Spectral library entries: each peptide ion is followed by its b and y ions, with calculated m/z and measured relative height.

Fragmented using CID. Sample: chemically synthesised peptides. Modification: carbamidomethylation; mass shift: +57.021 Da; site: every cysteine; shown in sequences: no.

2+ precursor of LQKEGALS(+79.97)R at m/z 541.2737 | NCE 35
175.119, 31% = y1
242.150, 80% = b2
263.623, 2% = y4^2+
292.134, 1% = y5^2+
314.177, 5% = b6^2+
342.117, 32% = y2
370.245, 31% = b3
420.702, 51% = y7^2+
454.218, 18% = b8^2+
455.201, 16% = y3
484.732, 100% = y8^2+
499.287, 86% = b4
526.238, 54% = y4
556.309, 13% = b5
583.260, 30% = y5
627.346, 24% = b6
712.303, 33% = y6
740.430, 26% = b7
840.398, 93% = y7
907.428, 7% = b8

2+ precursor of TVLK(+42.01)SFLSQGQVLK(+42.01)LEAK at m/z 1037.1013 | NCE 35
347.193, 7% = y3
460.277, 21% = y4
484.313, 7% = b4
571.345, 3% = b5
630.382, 31% = y5
665.872, 1% = b12^2+
678.398, 2% = y12^2+
718.413, 6% = b6
743.466, 33% = y6
751.932, 1% = y13^2+
795.448, 6% = y14^2+
807.467, 3% = b14^2+
831.497, 18% = b7
842.535, 19% = y7
864.009, 3% = b15^2+
880.501, 14% = y15^2+
918.529, 7% = b8
928.530, 6% = b16^2+
937.043, 21% = y16^2+
964.049, 3% = b17^2+
970.593, 13% = y8
1027.615, 75% = y9
1046.588, 3% = b9
1103.609, 7% = b10
1155.673, 32% = y10
1231.668, 9% = b11
1242.705, 100% = y11
1330.737, 22% = b12
1355.789, 34% = y12
1443.821, 17% = b13
1502.858, 18% = y13
1589.890, 27% = y14
1613.926, 20% = b14
1727.010, 16% = b15
1759.995, 1% = y15
1856.053, 9% = b16
1927.090, 1% = b17

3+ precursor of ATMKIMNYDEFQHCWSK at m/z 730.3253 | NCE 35
216.617, 1% = b4^2+
234.145, 3% = y2
304.133, 1% = b3
359.160, 6% = y5^2+
420.224, 7% = y3
423.190, 2% = y6^2+
432.228, 5% = b4
477.233, 1% = b8^2+
496.724, 7% = y7^2+
534.746, 2% = b9^2+
545.312, 12% = b5
561.245, 26% = y8^2+
580.255, 24% = y4
599.268, 3% = b10^2+
618.759, 5% = y9^2+
672.802, 39% = b11^2+
676.352, 9% = b6
700.290, 13% = y10^2+
717.314, 29% = y5
757.312, 15% = y11^2+
790.395, 5% = b7
805.361, 10% = b13^2+
822.832, 68% = y12^2+
845.372, 9% = y6
879.374, 100% = y13^2+
885.376, 5% = b14^2+
943.422, 54% = y14^2+
953.458, 3% = b8
978.416, 10% = b15^2+
992.441, 14% = y7
1008.942, 29% = y15^2+
1021.932, 8% = b16^2+
1059.466, 2% = y16^2+
1068.485, 13% = b9
1121.483, 6% = y8
1197.528, 10% = b10
1236.510, 7% = y9
1344.596, 2% = b11
1399.574, 1% = y10
1472.655, 2% = b12

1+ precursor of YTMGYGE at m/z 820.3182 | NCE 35
265.118, 3% = b2
368.145, 14% = y3
396.159, 3% = b3
425.167, 30% = y4
453.180, 22% = b4
556.207, 100% = y5
616.244, 95% = b5
657.255, 8% = y6
673.265, 35% = b6

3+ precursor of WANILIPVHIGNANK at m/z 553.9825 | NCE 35
258.124, 10% = b2
372.167, 8% = b3
377.204, 5% = y7^2+
475.264, 53% = y9^2+
485.251, 13% = b4
503.257, 4% = y5
522.803, 2% = b9^2+
531.806, 34% = y10^2+
579.345, 1% = b10^2+
588.348, 73% = y11^2+
598.335, 7% = b5
616.341, 4% = y6
644.890, 30% = y12^2+
701.912, 100% = y13^2+
711.419, 4% = b6
737.430, 17% = y14^2+
753.400, 2% = y7
949.521, 12% = y9